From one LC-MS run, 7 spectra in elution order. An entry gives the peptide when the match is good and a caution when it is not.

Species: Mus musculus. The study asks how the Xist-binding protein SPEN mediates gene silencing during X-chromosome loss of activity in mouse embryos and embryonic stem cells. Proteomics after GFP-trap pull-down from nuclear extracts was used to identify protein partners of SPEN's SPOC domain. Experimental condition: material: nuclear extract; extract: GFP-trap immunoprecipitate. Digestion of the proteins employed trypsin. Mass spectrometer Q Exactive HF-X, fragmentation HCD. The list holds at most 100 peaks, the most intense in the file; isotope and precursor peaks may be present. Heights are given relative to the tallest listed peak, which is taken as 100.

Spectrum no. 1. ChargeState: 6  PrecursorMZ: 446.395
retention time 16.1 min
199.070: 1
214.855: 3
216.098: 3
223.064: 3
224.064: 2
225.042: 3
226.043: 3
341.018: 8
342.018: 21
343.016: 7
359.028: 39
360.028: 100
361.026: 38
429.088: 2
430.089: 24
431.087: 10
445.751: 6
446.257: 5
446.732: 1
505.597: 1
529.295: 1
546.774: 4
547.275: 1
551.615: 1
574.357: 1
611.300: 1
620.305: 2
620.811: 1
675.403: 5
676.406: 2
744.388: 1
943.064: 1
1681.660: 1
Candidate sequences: none found

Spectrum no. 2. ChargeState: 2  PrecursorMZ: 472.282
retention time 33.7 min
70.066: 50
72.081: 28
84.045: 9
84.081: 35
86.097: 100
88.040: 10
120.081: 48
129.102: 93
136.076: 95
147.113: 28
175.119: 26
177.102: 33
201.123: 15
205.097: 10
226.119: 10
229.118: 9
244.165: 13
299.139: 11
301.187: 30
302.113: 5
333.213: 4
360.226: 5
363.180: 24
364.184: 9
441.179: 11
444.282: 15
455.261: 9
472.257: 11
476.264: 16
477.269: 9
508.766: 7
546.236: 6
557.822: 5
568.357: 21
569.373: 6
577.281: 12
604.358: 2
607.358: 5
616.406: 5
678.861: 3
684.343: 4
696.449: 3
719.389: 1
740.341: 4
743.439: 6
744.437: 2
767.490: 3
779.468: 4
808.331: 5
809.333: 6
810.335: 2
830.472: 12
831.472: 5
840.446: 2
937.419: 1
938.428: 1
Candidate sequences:
1. ISGVQVNVK, weak
Interpreted peaks:
  86.097 Imm-L/I
  129.102 y1-H2O
  84.081 Imm-K-NH3
  72.081 Imm-V
  147.113 y1
  201.123 b2
  830.472 y8
  84.045 Imm-Q-NH3
  743.439 y7
  831.472 y8 13C
  360.226 y3
  744.437 y7 13C
Looks chimeric with: MREEFDKIGMR, 3+, precursor 471.23. Ions: y1 175.119, y3 363.180, y4 476.264, b4 546.236, y5 604.358, y6 719.389, b6 808.331

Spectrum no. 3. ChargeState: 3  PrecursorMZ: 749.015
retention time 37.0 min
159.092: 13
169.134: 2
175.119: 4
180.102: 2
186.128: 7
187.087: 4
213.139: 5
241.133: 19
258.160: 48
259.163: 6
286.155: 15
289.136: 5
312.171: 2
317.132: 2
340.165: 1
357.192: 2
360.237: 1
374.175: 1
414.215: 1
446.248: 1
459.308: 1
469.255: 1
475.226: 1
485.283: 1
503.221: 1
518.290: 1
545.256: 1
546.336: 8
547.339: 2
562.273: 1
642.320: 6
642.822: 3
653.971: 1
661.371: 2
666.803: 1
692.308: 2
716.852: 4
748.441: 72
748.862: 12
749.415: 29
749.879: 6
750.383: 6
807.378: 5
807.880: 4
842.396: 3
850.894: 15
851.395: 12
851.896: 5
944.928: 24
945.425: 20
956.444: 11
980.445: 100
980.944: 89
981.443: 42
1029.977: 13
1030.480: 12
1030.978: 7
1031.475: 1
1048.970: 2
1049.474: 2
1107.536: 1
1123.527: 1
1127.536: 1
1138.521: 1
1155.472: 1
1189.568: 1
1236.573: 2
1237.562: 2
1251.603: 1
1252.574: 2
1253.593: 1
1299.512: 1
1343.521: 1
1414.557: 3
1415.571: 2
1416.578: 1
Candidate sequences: no reliable match

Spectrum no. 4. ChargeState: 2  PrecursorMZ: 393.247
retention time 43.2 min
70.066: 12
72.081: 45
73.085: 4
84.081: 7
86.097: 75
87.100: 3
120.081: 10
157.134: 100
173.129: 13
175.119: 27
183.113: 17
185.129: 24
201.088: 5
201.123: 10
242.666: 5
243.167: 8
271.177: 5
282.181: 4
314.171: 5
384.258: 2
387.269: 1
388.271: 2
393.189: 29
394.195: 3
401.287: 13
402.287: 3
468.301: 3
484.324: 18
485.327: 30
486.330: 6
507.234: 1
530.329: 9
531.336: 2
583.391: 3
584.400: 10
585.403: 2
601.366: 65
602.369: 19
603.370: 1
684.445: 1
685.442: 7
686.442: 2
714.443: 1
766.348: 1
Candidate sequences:
1. AIAELIR, moderate
Interpreted peaks:
  157.134 a2
  86.097 Imm-L/I
  601.366 y5
  175.119 y1
  185.129 b2
  602.369 y5 13C
  401.287 y3
  530.329 y4
  201.088 int. AE
  314.171 int. IAE
  271.177 y2-NH3
  87.100 Imm-L/I 13C
  402.287 y3 13C
  531.336 y4 13C
  384.258 y3-NH3
  603.370 y5 13C2
Looks chimeric with: VTVPLVR, 2+, precursor 392.26. Ions: b2 201.123, y3 387.269, y4 484.324, y5 583.391, y6 684.445

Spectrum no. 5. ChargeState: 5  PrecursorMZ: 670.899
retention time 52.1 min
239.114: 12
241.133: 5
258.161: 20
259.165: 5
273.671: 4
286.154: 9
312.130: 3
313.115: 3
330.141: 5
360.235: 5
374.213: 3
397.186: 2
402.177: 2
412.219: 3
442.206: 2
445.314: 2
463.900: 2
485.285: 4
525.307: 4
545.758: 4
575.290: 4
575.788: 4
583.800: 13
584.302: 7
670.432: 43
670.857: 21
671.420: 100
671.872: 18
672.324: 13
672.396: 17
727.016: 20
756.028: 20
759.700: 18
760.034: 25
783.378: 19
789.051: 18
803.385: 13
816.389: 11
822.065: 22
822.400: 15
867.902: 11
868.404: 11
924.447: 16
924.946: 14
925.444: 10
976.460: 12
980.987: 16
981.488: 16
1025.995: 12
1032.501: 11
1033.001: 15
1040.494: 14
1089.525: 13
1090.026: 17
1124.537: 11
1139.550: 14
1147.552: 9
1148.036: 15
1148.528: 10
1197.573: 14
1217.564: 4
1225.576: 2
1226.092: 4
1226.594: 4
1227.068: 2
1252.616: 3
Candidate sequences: no confident match

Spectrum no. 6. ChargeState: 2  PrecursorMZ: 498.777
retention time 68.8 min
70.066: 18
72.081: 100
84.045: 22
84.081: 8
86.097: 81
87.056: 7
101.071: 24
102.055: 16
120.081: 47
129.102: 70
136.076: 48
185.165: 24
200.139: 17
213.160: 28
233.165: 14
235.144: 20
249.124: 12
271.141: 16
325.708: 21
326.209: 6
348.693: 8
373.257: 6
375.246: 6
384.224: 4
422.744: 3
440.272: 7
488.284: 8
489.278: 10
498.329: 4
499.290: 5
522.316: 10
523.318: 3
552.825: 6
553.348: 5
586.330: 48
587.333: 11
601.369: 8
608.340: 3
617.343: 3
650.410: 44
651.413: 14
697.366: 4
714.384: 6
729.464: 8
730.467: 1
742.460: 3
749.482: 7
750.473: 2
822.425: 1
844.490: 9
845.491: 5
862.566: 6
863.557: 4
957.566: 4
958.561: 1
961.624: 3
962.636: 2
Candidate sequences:
1. TFFLEALR, weak
Interpreted peaks:
  86.097 Imm-L/I
  120.081 Imm-F
  84.045 Imm-E-H2O
  102.055 Imm-E
  249.124 b2
  601.369 y5
  488.284 y4
  822.425 b7
Looks chimeric with: GVNLFEQELVLVPIHRK, 4+, precursor 498.54. Ions: b3 271.141, b4 384.224, y3 440.272, y5 650.410, y6 749.482, y7 862.566, y8 961.624

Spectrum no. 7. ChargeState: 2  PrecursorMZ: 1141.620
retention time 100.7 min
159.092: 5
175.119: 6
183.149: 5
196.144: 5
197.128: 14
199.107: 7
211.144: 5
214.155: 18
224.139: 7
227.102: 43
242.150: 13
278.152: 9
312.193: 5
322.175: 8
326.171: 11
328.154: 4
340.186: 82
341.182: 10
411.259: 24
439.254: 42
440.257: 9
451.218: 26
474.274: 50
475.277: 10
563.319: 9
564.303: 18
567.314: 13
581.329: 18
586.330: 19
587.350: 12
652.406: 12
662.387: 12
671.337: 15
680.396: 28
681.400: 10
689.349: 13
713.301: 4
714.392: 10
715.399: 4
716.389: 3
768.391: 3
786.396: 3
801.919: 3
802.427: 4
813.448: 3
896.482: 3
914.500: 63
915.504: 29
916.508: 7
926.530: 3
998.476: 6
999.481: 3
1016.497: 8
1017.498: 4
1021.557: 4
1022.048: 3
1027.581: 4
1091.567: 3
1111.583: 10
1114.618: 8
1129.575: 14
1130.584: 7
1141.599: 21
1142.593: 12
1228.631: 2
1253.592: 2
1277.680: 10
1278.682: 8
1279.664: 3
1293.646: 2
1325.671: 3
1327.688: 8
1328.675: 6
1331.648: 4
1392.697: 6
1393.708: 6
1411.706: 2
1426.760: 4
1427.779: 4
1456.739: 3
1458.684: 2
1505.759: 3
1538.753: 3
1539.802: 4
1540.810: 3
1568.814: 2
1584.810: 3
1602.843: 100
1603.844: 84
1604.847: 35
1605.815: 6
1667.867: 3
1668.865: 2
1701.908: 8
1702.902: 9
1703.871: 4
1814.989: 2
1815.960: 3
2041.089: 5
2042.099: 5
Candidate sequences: unidentified